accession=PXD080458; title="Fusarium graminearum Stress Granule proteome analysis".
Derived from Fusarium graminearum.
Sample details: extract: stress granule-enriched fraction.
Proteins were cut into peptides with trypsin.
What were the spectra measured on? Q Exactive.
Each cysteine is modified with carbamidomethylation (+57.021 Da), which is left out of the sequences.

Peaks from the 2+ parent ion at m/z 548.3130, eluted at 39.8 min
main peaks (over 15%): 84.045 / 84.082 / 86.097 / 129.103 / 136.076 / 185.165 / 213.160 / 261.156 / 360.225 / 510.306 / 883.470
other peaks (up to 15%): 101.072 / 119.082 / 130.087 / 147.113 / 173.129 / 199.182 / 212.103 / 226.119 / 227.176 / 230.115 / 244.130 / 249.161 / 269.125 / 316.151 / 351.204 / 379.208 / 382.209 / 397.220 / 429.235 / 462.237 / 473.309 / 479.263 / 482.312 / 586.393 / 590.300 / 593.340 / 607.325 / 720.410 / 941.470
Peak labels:
* 147.113 = y1 +K
* 351.204 = y3 +GF
* 479.263 = y4 +Q
* 607.325 = y5 +Q
* 720.410 = y6 +L
* 883.470 = y7 +Y
* 213.160 = b2 +LV
* 129.103 = y1-H2O
* 130.087 = y1-NH3
* 462.237 = y4-NH3
* 590.300 = y5-NH3
* 185.165 = a2
* 84.045 = imm Q-NH3
* 84.082 = imm K-NH3
* 86.097 = imm L/I
* 101.072 = imm Q
* 136.076 = imm Y
Top candidate: LVYLQQGFK
Match probability: 0.99
Lower-ranked matches: -
Mass error: -0.9 ppm; Intensity explained: 64%; Bonds covered: 6 of 8; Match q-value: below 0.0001; Source protein: N-acetyltransferase domain-containing protein (FUG_LOCUS806, A0A2H3FPF0); Position in protein: 201-209; Species: Gibberella zeae
Probably co-isolated: KGGPGITQSDLLIVNK, 3+, precursor 547.32. Ions: y2 261.156, y3 360.225, b5 397.220, y4 473.309, b6 510.306, y5 586.393, b10 941.470